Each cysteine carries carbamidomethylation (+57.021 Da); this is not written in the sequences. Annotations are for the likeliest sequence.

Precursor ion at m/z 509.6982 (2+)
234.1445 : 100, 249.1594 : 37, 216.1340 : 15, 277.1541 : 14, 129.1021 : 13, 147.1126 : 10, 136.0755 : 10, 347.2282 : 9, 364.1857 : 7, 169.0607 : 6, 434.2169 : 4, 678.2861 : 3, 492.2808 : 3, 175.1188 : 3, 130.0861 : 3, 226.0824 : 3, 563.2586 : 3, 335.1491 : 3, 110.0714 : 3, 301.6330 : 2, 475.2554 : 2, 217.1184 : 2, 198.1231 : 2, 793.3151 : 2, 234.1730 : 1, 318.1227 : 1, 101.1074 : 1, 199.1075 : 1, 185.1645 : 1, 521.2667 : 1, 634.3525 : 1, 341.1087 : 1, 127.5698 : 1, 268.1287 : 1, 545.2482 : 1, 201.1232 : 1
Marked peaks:
y1 +R: 175.1188
y2 +C: 335.1491
y3 +V: 434.2169
y4 +E: 563.2586
y5 +D: 678.2861
y6 +D: 793.3151
b2 +AN[Ammonia-loss]: 169.0607
b3 +G: 226.0824
b4 +D: 341.1087
y2-NH3: 318.1227
y4-H2O: 545.2482
Ranked matches:
#1 AN[Ammonia-loss]GDDEVCR - toss-up
Measured neutral mass: 1017.382 Da

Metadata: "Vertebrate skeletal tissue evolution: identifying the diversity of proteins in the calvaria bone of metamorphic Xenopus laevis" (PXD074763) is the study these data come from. Source organism: Xenopus laevis. Experimental condition: material: calvaria bone (frontoparietal); time: stage NF60 (metamorphic tadpole). Protease for the digest: trypsin. Setup: Q Exactive HF-X, HCD.